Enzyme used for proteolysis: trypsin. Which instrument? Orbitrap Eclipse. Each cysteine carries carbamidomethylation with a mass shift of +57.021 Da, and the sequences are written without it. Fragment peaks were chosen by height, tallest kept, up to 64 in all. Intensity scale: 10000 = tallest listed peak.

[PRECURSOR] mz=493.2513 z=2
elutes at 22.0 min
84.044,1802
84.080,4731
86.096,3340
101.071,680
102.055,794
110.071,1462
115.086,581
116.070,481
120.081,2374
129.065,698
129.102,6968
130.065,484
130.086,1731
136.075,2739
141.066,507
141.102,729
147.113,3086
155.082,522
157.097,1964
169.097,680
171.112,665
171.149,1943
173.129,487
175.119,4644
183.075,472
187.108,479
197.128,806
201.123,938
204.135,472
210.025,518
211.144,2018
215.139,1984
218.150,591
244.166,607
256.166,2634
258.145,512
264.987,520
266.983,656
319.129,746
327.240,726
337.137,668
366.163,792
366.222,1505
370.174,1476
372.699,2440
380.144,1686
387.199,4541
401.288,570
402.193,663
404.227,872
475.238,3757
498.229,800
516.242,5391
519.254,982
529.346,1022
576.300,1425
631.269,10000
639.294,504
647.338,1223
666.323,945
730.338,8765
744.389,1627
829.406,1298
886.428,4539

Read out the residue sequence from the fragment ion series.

The precursor's neutral mass is 984.488 Da, given m/z 493.2513 and charge 2+.

y series, reading in from the C-terminus, initial value water plus a proton (19.018):
y1 175.119: +156.101 = R
y3 387.199: +212.080 = maybe D + P; order not shown
y4 516.242: +129.043 = E
y5 631.269: +115.027 = D
y6 730.338: +99.069 = V
y7 829.406: +99.068 = V
y8 886.428: +57.022 = G
Spacing between the final y ion and MH+: 99.07 = V

Stepping through the b ions from the N-terminus, beginning from a proton (1.007):
b 157.097: +156.090 = maybe R, or G + V; order not shown
b 256.166: +99.069 = V

These steps get as far as VGVVDE(212.080 Da)R, leaving the gaps open.

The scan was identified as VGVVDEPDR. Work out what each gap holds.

Gap 212.080 -> PD (212.080)
Its calculated mass is 984.488 Da, and the precursor gives 984.488.

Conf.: almost certain
Fragment ions: 631.269 y5, 730.338 y6, 129.102 a2, 516.242 y4, 175.119 y1, 387.199 y3, 886.428 y8, 256.166 b3, 157.097 b2, 84.044 E-18 immonium, 370.174 y3-17, 829.406 y7, 498.229 y4-18, 102.055 E immonium